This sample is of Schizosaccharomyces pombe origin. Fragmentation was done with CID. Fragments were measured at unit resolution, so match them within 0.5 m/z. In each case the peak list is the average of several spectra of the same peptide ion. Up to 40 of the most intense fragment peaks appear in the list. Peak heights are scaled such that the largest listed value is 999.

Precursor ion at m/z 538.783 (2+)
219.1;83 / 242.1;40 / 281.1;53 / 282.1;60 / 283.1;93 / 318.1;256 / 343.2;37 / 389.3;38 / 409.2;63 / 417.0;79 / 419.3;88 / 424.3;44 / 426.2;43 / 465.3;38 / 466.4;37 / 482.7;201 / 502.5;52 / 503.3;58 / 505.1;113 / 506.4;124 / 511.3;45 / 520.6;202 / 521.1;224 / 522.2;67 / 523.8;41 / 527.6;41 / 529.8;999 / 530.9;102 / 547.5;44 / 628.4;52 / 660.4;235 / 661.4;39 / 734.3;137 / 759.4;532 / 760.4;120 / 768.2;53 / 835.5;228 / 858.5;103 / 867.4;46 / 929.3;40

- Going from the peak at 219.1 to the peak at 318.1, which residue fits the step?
  They sit 99.0 apart, and that matches valine (V) (residue mass 99.1).

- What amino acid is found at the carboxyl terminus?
  R = arginine.

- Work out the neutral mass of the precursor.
  With 1.00728 as the proton mass, (m/z − 1.00728) × 2 = 1075.551 Da.

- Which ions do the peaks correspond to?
  529.8 is p-H2O^2 | 759.4 is y6 | 318.1 is b3 | 660.4 is y5 | 760.4 is y6 13C | 858.5 is y7 | 419.3 is y3 | 219.1 is b2 | 661.4 is y5 13C | 465.3 is y8^2 | 389.3 is a4

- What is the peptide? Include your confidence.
  #1 M(ox)AVVLQM(ox)PR - confident, 99%

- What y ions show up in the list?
  y3, y5, y6, y7 and y8.